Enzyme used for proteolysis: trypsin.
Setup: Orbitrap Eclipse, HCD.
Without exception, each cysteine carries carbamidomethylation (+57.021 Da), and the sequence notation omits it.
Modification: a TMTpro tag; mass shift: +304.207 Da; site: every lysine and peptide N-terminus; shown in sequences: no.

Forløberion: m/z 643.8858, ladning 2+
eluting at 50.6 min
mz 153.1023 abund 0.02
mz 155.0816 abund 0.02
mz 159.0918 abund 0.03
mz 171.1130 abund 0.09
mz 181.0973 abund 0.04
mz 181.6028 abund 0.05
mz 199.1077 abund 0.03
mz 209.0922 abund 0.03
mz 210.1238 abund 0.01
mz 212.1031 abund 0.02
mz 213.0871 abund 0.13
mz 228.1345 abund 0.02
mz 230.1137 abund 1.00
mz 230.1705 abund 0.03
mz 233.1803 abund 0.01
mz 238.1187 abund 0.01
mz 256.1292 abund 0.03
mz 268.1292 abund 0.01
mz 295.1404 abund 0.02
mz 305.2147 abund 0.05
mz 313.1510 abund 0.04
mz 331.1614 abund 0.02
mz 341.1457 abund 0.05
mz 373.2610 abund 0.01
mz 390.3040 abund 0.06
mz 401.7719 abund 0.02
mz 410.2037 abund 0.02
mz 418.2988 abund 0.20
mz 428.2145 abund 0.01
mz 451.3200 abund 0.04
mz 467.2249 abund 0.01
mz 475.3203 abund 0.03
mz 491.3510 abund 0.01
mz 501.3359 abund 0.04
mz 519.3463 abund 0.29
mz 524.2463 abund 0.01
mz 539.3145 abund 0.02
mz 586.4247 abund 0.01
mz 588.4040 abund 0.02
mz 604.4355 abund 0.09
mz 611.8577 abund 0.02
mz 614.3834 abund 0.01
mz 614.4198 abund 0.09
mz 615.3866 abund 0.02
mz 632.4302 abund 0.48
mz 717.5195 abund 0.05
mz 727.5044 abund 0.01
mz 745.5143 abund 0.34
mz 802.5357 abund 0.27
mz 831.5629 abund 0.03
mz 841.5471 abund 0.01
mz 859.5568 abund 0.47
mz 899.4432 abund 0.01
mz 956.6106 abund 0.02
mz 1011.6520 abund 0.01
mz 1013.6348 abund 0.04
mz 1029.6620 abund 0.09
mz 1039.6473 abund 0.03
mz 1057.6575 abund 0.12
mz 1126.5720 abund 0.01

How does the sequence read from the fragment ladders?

Taking the precursor at m/z 643.8858 with its charge of 2+, we get a neutral mass of 1285.757 Da.

For the y series, read from the C-terminus and start from water plus a proton (19.018):
y2 230.1137: +211.0959 = tentatively N + P, order unknown
y3 331.1614: +101.0477 = T
y4 428.2145: +97.0531 = P
Intact peptide (MH+) less the final y ion: 858.55 = an unread stretch

b ladder (N-terminus first), start = proton (1.007):
b1 418.2988: +417.2915 = L/I with the terminal +304.21
b2 519.3463: +101.0475 = T
b3 632.4302: +113.0839 = L/I
b4 745.5143: +113.0841 = L/I
b5 802.5357: +57.0214 = G
b6 859.5568: +57.0211 = G
b7 956.6106: +97.0538 = P
b8 1057.6575: +101.0469 = T
Remaining mass between the last b ion and MH+ - H2O: 211.10 = tentatively N + P, order unknown

Partial sequence: LTLLGGPT[gap 211.0959]. I and L are not distinguished.

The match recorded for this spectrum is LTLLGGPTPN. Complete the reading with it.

- PN: calculated 211.096, observed 211.0959
Whole peptide: calculated 1285.757 Da, measured 1285.757.

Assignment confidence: 99%
Fragment annotation:
155.0816 int GP
171.1130 int LG
181.0973 int PT-18
199.1077 int PT
212.1031 y2-18
213.0871 y2-17
228.1345 int LGG
230.1137 y2
238.1187 int GPT-18
256.1292 int GPT
305.2147 intact tag
313.1510 y3-18
331.1614 y3
390.3040 a1
410.2037 y4-18
418.2988 b1
428.2145 y4
467.2249 y5-18
491.3510 a2
501.3359 b2-18
519.3463 b2
524.2463 y6-18
604.4355 a3
614.4198 b3-18
632.4302 b3
717.5195 a4
727.5044 b4-18
745.5143 b4
802.5357 b5
831.5629 a6
841.5471 b6-18
859.5568 b6
956.6106 b7
1029.6620 a8
1039.6473 b8-18
1057.6575 b8